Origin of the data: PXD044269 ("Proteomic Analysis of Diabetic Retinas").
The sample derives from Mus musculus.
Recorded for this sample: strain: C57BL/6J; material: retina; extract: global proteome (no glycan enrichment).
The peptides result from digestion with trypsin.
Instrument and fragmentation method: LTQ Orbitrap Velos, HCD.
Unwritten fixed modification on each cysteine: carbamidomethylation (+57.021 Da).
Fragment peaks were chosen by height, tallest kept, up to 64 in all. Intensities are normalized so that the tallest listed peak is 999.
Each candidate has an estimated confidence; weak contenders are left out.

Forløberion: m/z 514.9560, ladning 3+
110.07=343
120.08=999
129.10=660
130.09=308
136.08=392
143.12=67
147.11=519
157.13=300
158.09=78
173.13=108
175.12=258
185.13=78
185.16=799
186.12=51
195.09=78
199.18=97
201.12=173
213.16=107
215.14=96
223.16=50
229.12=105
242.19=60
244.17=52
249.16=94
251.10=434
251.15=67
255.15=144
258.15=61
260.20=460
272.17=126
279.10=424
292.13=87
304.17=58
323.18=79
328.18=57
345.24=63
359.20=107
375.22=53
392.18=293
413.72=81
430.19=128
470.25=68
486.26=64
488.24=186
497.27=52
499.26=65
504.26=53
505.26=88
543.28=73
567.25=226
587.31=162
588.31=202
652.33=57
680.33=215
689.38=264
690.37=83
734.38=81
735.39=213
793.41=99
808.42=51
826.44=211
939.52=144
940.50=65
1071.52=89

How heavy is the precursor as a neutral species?
Using (m/z − 1.00728) × 3, the mass is 1541.846 Da.

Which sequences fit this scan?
{"VIDYILHGKEDIK": "99%"}

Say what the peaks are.
y1 = 147.11; y2 = 260.20; y3 = 375.22; y4 = 504.26; y6 = 689.38; y7 = 826.44; y7++ = 413.72; y8 = 939.52; b2 = 213.16; b3 = 328.18; y1-H2O = 129.10; y1-NH3 = 130.09; y2-H2O = 242.19; y4-H2O = 486.26; y7-H2O = 808.42; a2 = 185.16; internal-HGK = 323.18; internal-IDY = 392.18; internal-GKED = 430.19; internal-IDYI = 505.26; imm H = 110.07; imm Y = 136.08

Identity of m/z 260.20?
Identity of m/z 260.20: y2 - the last 2 residues (IK), charge 1+.

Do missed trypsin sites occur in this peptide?
1, after K9.

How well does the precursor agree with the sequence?
Calc. m/z 514.9557, error +0.5 ppm.